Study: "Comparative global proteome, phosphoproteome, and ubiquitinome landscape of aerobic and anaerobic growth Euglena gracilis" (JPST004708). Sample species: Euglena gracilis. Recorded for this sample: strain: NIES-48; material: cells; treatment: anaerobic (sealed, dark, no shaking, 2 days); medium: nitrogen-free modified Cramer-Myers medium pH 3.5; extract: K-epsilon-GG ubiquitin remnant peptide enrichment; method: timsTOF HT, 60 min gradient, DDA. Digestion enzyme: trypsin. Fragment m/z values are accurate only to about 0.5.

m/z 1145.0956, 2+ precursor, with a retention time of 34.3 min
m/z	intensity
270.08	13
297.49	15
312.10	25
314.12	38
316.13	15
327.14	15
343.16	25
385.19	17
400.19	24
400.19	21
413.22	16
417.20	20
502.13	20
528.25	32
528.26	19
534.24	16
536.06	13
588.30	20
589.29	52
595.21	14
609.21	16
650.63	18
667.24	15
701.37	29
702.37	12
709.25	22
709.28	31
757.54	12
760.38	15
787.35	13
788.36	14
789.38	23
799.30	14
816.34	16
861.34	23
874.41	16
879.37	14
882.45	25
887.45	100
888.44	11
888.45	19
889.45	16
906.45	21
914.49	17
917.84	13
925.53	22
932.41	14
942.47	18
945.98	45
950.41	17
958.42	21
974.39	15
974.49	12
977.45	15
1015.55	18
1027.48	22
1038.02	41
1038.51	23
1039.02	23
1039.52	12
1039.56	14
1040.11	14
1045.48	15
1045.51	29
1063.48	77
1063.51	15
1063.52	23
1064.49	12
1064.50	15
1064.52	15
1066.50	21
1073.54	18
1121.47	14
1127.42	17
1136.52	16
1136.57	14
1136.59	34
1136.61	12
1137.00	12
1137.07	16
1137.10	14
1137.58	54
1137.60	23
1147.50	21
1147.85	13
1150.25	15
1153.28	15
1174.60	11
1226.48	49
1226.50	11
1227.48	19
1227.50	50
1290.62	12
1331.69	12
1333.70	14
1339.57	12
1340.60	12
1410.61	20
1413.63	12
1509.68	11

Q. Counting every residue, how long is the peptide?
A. Peptide length = 21 residues.

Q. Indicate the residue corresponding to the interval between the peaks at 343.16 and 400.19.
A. The separation is 57.03, consistent with glycine (G) at residue mass 57.02.

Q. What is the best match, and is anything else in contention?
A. {"TIQGQPYVANTTTNVIGQEVR": "99%"}

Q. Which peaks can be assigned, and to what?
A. 343.16 b(3)+ | 385.19 y(3)-H2O+ | 400.19 b(4)+ | 528.25 b(5)+ | 588.30 y(5)+ | 701.37 y(6)+ | 702.37 y(6)+ M+1 | 760.38 a(7)+ | 788.36 b(7)+ | 887.45 b(8)+ | 888.44 b(8)+ M+1 | 914.49 y(8)+ | 945.98 y(17)++ | 958.42 b(9)+ | 1015.55 y(9)+ | 1038.02 y(19)++ | 1331.69 y(12)+